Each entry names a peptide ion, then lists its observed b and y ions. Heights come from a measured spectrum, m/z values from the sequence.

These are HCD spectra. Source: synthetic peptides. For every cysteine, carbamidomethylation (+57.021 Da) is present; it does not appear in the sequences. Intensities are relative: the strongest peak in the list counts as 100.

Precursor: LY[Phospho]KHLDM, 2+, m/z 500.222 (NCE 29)
150.058;16 "y1"
265.085;32 "y2"
311.641;2 "b4(2+)"
357.121;20 "b2"
368.183;17 "b5(2+)"
378.169;3 "y3"
425.697;100 "b6(2+)"
443.680;12 "y6(2+)"
485.216;5 "b3"
515.228;10 "y4"
622.275;13 "b4"
643.323;22 "y5"
735.359;28 "b5"
850.386;14 "b6"
886.353;33 "y6"

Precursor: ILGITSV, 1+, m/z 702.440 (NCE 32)
205.118;9 "y2"
227.175;35 "b2"
284.197;100 "b3"
306.166;17 "y3"
397.281;9 "b4"
476.271;2 "y5"
498.329;6 "b5"
585.361;2 "b6"
589.356;3 "y6"

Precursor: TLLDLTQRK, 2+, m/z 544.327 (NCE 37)
147.113;7 "y1"
215.139;88 "b2"
266.664;2 "y4(2+)"
303.214;6 "y2"
323.206;10 "y5(2+)"
328.223;3 "b3"
380.719;11 "y6(2+)"
431.272;12 "y3"
437.261;22 "y7(2+)"
443.250;8 "b4"
493.803;6 "y8(2+)"
532.320;40 "y4"
645.404;71 "y5"
760.431;93 "y6"
873.515;100 "y7"
986.599;4 "y8"

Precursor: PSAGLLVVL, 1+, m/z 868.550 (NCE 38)
185.092;24 "b2"
231.170;5 "y2"
256.129;26 "b3"
313.151;96 "b4"
426.235;100 "b5"
539.319;53 "b6"
638.387;11 "b7"

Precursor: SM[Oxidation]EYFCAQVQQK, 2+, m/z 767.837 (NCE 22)
147.113;17 "y1"
235.075;55 "b2"
275.171;25 "y2"
364.117;52 "b3"
403.230;49 "y3"
502.298;37 "y4"
527.181;55 "b4"
630.357;28 "y5"
650.803;14 "y10(2+)"
674.249;35 "b5"
701.394;38 "y6"
724.321;8 "y11(2+)"
834.280;17 "b6"
861.425;86 "y7"
905.317;12 "b7"
1008.493;100 "y8"
1033.375;19 "b8"
1132.444;33 "b9"
1171.556;41 "y9"
1260.502;11 "b10"
1300.599;54 "y10"
1388.561;12 "b11"

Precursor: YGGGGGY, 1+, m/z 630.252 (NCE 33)
182.081;100 "y1"
221.092;34 "b2"
239.103;69 "y2"
278.114;33 "b3"
296.124;43 "y3"
335.135;45 "b4"
353.146;33 "y4"
392.156;34 "b5"
410.167;29 "y5"
449.178;39 "b6"
467.188;43 "y6"

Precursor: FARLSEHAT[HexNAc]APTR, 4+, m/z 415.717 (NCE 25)
175.119;6 "y1"
187.113;1 "y3(2+)"
373.219;26 "y3"
421.219;100 "b7(2+)"
444.257;25 "y4"
456.738;58 "b8(2+)"
481.251;6 "y11(3+)"
575.330;3 "b5"
704.373;47 "b6"
841.432;7 "b7"

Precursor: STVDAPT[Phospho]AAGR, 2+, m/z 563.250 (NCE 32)
175.119;19 "y1"
189.087;81 "b2"
232.140;16 "y2"
278.118;10 "y5(2+)"
288.155;6 "b3"
303.178;27 "y3"
326.644;53 "y6(2+)"
362.163;33 "y7(2+)"
374.215;35 "y4"
403.182;33 "b4"
469.211;9 "y9(2+)"
474.219;9 "b5"
555.229;6 "y5"
652.281;58 "y6"
723.319;51 "y7"
838.345;100 "y8"
937.414;31 "y9"

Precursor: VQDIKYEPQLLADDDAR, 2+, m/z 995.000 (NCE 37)
175.119;12 "y1"
228.134;35 "b2"
246.156;84 "y2"
343.161;100 "b3"
361.183;24 "y3"
456.245;6 "b4"
476.210;25 "y4"
557.280;1 "y10(2+)"
591.237;6 "y5"
662.274;10 "y6"
747.404;6 "b6"
767.381;2 "y13(2+)"
775.358;9 "y7"
876.446;4 "b7"
888.442;6 "y8"
1016.501;2 "y9"
1113.553;60 "y10"
1242.596;13 "y11"
1405.659;24 "y12"
1533.754;7 "y13"
1761.865;1 "y15"

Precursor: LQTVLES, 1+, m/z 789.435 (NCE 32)
235.092;6 "y2"
242.150;100 "b2"
343.198;91 "b3"
348.177;13 "y3"
442.266;31 "b4"
548.293;4 "y5"
555.350;8 "b5"
684.393;3 "b6"

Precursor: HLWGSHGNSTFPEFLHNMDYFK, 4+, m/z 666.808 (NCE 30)
147.113;42 "y1"
251.150;100 "b2"
294.181;25 "y2"
359.675;18 "b6(2+)"
388.185;11 "b7(2+)"
437.230;7 "b3"
445.207;22 "b8(2+)"
457.245;31 "y3"
477.711;40 "y7(2+)"
488.723;9 "b9(2+)"
539.247;10 "b10(2+)"
581.283;11 "b5"
612.781;35 "b11(2+)"
703.312;9 "y5"
720.834;41 "y11(2+)"
725.829;36 "b13(2+)"
736.662;9 "b19(3+)"
794.369;21 "y12(2+)"
799.363;22 "b14(2+)"
805.360;23 "y20(3+)"
817.355;43 "y6"
843.055;9 "y21(3+)"
954.414;47 "y7"
973.941;11 "y16(2+)"
1104.489;10 "b19(2+)"
1440.662;11 "y11"

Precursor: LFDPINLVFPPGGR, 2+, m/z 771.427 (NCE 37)
175.119;6 "y1"
261.160;8 "b2"
289.162;2 "y3"
376.187;14 "b3"
386.215;15 "y4"
473.239;6 "b4"
483.267;100 "y5"
586.324;2 "b5"
630.336;74 "y6"
700.366;3 "b6"
729.404;58 "y7"
813.451;2 "b7"
842.488;27 "y8"
956.531;48 "y9"
1069.615;9 "y10"
1166.668;34 "y11"
1281.695;9 "y12"